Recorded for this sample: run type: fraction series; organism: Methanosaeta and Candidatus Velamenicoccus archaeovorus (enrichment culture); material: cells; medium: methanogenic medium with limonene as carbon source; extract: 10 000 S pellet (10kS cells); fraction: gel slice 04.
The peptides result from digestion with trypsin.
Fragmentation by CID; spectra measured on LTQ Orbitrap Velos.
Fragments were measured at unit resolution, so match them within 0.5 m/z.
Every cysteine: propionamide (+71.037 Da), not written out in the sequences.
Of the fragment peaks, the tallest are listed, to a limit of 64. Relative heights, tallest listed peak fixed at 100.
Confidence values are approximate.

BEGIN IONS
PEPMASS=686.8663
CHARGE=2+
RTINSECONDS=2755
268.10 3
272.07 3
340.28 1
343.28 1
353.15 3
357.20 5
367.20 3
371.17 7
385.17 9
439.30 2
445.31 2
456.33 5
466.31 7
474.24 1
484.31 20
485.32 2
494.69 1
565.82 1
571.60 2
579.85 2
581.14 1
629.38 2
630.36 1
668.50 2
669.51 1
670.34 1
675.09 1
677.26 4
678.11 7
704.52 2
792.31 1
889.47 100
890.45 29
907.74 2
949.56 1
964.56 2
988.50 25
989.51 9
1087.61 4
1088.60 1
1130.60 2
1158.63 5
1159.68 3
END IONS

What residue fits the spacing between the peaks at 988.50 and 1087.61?
Taking the difference yields 99.11, in agreement with valine (V), residue mass 99.07.

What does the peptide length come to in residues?
12 residues in total.

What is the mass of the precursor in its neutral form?
1371.718 Da, the result of (m/z minus 1.00728) times 2.

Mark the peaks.
268.10 b3-H2O
357.20 a4
367.20 b4-H2O
385.17 b4
445.31 y7^2
456.33 a5
484.31 b5
485.32 b5 isotope
579.85 y10^2
629.38 y5
678.11 precursor-H2O^2
889.47 y7
890.45 y7 isotope
964.56 b9
988.50 y8
989.51 y8 isotope
1087.61 y9
1088.60 y9 isotope
1158.63 y10
1159.68 y10 isotope

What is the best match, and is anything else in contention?
ITAVVPYYGYAR
Assignment confidence: 99%

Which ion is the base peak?
The signal at m/z 889.47 is annotated y7: the last 7 residues (PYYGYAR), charge 1+.

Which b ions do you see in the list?
b4, b5 and b9.

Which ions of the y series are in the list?
y5, y7, y8, y9 and y10.

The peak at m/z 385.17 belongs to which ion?
m/z 385.17 = b4; the first 4 residues (ITAV), charge 1+.